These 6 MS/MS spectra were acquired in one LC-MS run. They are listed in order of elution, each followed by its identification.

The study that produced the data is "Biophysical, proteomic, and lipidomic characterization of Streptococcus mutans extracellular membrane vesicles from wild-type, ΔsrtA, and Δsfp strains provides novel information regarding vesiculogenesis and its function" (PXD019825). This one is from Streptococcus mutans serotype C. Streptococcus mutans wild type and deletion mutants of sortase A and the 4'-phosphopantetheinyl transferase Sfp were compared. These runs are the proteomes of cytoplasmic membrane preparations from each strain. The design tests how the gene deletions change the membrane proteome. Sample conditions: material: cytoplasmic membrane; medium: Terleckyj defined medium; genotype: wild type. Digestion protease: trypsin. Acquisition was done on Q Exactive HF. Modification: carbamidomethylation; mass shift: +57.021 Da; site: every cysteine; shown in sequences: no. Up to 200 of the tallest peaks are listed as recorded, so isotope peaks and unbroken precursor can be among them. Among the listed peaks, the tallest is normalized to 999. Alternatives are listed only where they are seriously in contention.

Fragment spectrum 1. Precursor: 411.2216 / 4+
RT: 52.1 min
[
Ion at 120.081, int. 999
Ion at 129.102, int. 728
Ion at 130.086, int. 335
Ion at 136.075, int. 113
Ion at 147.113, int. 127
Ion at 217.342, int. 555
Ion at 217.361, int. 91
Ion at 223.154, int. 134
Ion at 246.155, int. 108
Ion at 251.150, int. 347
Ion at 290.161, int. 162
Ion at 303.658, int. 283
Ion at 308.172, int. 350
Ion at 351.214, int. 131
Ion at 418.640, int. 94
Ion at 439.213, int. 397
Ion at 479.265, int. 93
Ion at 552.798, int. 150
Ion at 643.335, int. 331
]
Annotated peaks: 120.08 = immonium F | 129.10 = y1-H2O | 130.09 = y1-NH3 | 147.11 = y1 | 223.15 = a2 | 251.15 = b2 | 290.16 = b3-H2O | 308.17 = b3 | 439.21 = b4 | 479.27 = y8 2+ | 552.80 = y9 2+
Candidate: HIGMVFQRPNPFAK (prob. 0.90)
Precursor mass error: -2.2 ppm; Explained intensity: 69%

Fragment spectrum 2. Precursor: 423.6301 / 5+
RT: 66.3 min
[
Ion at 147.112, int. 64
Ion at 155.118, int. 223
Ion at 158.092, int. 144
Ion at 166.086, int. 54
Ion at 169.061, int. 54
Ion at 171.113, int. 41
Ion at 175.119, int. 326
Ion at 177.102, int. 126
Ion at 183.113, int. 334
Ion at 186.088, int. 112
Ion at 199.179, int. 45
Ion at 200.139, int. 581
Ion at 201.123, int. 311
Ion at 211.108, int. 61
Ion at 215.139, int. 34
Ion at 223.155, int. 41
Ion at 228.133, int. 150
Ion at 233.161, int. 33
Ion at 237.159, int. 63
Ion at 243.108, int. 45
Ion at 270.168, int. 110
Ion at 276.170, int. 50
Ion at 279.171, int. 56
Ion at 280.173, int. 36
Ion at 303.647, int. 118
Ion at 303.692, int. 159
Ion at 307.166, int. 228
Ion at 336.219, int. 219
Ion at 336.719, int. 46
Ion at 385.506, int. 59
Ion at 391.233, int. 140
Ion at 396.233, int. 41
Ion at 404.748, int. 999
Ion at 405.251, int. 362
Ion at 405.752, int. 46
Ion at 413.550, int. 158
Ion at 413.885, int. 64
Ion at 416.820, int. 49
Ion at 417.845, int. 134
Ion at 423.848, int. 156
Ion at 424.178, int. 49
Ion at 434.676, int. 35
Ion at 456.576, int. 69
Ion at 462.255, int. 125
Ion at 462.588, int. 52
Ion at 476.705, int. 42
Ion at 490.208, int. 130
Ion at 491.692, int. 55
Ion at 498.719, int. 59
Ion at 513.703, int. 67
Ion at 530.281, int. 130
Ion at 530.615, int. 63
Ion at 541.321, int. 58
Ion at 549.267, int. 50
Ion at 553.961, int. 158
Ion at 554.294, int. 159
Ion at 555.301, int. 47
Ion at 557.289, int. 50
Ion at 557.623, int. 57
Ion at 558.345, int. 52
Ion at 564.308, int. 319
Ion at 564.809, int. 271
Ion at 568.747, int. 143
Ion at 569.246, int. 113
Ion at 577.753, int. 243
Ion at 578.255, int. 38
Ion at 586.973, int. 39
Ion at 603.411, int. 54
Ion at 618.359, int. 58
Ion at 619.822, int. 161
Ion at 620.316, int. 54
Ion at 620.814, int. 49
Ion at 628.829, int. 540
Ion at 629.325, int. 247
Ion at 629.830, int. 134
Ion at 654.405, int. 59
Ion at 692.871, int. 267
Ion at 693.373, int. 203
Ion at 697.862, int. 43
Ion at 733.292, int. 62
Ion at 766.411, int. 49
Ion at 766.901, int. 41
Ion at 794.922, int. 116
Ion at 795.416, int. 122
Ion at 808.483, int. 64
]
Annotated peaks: 158.09 = y1-NH3 | 175.12 = y1 | 186.09 = NA internal | 200.14 = a2 | 211.11 = b2-NH3 | 228.13 = b2 | 243.11 = NAG internal | 270.17 = y6 3+ | 276.17 = FK internal | 336.22 = y5 2+ | 336.72 = y5 2+ iso1 | 396.23 = y6-NH3 2+ | 404.75 = y6 2+ | 405.25 = y6 2+ iso1 | 405.75 = y6 2+ iso2 | 462.26 = y7 2+ | 530.28 = y13 3+ | 530.62 = y13 3+ iso1 | 541.32 = y4-NH3 | 553.96 = y14 3+ | 554.29 = y14 3+ iso1 | 557.62 = b15 3+ | 558.35 = y4 | 564.31 = y9 2+ | 564.81 = y9 2+ iso1 | 619.82 = y10-H2O 2+ | 620.32 = y10-NH3 2+ | 620.81 = y10-NH3 2+ iso1 | 628.83 = y10 2+ | 629.33 = y10 2+ iso1 | 629.83 = y10 2+ iso2 | 654.41 = y5-NH3 | 692.87 = y11 2+ | 693.37 = y11 2+ iso1 | 766.41 = y12 2+ | 794.92 = y13 2+ | 795.42 = y13 2+ iso1 | 808.48 = y6
Candidate: NLLNAGFKEGFDHINLRR (prob. 0.99)
Precursor mass error: -1.9 ppm; Explained intensity: 61%

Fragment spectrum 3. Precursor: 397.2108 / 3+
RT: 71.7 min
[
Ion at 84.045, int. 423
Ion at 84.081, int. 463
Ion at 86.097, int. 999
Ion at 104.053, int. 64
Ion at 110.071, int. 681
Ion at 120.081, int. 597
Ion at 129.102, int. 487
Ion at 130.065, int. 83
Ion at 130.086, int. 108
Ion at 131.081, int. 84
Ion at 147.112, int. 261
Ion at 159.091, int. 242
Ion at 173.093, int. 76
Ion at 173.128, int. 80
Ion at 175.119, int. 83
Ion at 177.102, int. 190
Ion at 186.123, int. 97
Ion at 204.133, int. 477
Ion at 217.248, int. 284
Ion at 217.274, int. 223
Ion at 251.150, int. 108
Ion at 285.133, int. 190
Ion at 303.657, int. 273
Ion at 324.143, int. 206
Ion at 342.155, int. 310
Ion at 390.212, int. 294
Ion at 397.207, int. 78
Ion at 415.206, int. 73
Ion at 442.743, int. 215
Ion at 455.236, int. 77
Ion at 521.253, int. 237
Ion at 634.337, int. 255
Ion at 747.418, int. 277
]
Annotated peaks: 84.08 = immonium K-NH3 | 86.10 = immonium L/I | 104.05 = immonium M | 110.07 = immonium H | 120.08 = immonium F | 129.10 = y1-H2O | 130.09 = y1-NH3 | 131.08 = a2 | 147.11 = y1 | 159.09 = immonium W | 186.12 = y2-H2O | 204.13 = y2 | 251.15 = HL internal | 285.13 = FH internal | 342.16 = GFH internal | 390.21 = y3 | 397.21 = precursor 3+ | 442.74 = y7 2+ | 455.24 = GFHL internal | 521.25 = y4 | 634.34 = y5 | 747.42 = y6
Candidate: TGFHLIMWGK (prob. 0.99)
Precursor mass error: -0.7 ppm; Explained intensity: 77%

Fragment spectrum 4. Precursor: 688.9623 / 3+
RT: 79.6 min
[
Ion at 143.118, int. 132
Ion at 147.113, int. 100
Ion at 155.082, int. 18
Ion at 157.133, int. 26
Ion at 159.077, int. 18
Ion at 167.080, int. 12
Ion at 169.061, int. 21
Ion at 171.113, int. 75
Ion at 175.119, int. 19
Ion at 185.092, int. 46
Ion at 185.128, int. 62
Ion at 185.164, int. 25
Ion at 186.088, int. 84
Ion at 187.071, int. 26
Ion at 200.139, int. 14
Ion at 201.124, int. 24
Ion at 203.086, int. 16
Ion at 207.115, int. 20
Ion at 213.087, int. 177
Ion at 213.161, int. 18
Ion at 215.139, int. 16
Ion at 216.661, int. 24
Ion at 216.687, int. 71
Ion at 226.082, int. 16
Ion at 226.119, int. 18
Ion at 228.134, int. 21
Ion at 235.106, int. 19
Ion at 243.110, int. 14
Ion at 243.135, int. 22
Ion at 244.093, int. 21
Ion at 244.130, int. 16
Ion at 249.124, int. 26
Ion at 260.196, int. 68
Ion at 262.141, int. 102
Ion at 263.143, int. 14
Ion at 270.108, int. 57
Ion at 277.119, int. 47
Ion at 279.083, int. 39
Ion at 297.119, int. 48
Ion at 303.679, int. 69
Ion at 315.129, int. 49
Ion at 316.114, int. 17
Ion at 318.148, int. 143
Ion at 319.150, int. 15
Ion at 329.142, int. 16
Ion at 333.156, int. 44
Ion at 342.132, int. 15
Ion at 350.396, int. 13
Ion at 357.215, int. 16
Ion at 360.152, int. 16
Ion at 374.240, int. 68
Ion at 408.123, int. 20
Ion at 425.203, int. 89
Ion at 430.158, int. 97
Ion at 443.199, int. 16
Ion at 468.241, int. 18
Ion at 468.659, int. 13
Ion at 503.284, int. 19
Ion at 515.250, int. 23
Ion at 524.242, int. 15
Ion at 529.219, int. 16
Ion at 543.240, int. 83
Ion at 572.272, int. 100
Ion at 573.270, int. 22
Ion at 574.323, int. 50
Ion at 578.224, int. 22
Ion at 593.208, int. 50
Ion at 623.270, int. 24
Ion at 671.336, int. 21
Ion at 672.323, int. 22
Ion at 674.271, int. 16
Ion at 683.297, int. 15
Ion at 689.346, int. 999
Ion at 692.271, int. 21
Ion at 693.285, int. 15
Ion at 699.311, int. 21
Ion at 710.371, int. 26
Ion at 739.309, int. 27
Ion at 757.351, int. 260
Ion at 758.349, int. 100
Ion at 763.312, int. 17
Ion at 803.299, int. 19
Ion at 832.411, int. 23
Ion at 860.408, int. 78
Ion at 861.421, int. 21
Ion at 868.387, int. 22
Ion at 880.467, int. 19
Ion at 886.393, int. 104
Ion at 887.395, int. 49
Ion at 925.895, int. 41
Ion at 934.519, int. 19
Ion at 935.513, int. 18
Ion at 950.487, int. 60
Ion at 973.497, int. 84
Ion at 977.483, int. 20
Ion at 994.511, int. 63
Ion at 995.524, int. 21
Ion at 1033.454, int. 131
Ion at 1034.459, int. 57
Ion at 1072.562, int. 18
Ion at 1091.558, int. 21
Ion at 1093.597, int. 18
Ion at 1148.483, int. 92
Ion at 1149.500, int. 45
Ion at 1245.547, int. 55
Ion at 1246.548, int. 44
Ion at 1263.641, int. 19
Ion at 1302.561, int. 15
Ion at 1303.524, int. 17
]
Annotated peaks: 143.12 = a2 | 147.11 = y1 | 171.11 = b2 | 226.12 = AGP internal | 243.11 = NAG internal | 244.13 = y2-H2O | 262.14 = y2 | 263.14 = y2 iso1 | 270.11 = GPD internal | 297.12 = ENA-H2O internal | 315.13 = ENA internal | 318.15 = b3 | 319.15 = b3 iso1 | 333.16 = GQF internal | 408.12 = M[+15.9949]ME internal | 425.20 = y3 | 572.27 = y4 | 573.27 = y4 iso1 | 578.22 = b5 | 623.27 = y10 2+ | 674.27 = b6-H2O | 692.27 = b6 | 699.31 = b7-CH4SO | 757.35 = y6 | 758.35 = y6 iso1 | 763.31 = b7 | 803.30 = b8-NH3 | 868.39 = y7-H2O | 886.39 = y7 | 887.40 = y7 iso1 | 1033.45 = y8 | 1034.46 = y8 iso1 | 1148.48 = y9 | 1245.55 = y10 | 1246.55 = y10 iso1 | 1302.56 = y11
Candidate: GIM[+15.9949]MENAGPDFEGQFYDK (prob. 0.95)
Precursor mass error: +2.2 ppm; Explained intensity: 39%

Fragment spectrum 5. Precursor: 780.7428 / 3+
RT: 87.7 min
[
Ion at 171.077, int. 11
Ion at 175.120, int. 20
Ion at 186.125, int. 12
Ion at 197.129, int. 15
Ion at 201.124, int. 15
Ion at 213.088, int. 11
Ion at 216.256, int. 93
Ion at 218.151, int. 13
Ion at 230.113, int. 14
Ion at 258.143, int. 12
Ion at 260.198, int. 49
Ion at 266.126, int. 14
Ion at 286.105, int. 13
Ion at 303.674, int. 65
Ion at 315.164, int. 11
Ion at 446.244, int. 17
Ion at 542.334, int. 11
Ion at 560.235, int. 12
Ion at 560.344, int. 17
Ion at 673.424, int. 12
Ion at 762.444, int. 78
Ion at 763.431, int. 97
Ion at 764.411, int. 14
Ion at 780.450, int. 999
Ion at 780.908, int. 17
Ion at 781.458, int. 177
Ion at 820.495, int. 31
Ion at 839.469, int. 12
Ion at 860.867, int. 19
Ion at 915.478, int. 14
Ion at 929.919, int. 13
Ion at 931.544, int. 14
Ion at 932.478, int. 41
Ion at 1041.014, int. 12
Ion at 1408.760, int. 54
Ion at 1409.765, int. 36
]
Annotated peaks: 260.20 = y2 | 286.11 = b3-H2O | 446.24 = QFIG internal | 542.33 = y5-H2O | 560.34 = y5 | 673.42 = y6 | 820.50 = y7 | 931.54 = y8-NH3 | 932.48 = b9 | 1041.01 = b19 2+ | 1408.76 = y12 | 1409.77 = y12 iso1
Candidate: DSTSSQVKVPDFTQFIGKDIK (prob. 0.90)
Precursor mass error: +2.4 ppm; Explained intensity: 15%

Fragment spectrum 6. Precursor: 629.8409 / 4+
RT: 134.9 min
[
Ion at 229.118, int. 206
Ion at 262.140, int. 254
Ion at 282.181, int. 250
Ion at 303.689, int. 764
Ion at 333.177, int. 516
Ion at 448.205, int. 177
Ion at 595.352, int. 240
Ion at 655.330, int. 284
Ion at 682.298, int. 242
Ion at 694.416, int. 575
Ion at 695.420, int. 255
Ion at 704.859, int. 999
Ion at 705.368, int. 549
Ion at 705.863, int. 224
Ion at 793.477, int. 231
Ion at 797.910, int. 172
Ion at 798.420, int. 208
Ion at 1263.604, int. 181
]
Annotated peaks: 229.12 = VE internal | 262.14 = y2 | 282.18 = PAI internal | 333.18 = y3 | 448.21 = y4 | 655.33 = y12 2+ | 682.30 = y6 | 694.42 = b7 | 695.42 = b7 iso1 | 704.86 = y13 2+ | 705.37 = y13 2+ iso1 | 705.86 = y13 2+ iso2 | 793.48 = b8 | 797.91 = y15 2+
Candidate: VPAILEAVESVVGRPAFVSFDADK (prob. 0.90)
Precursor mass error: +0.9 ppm; Explained intensity: 78%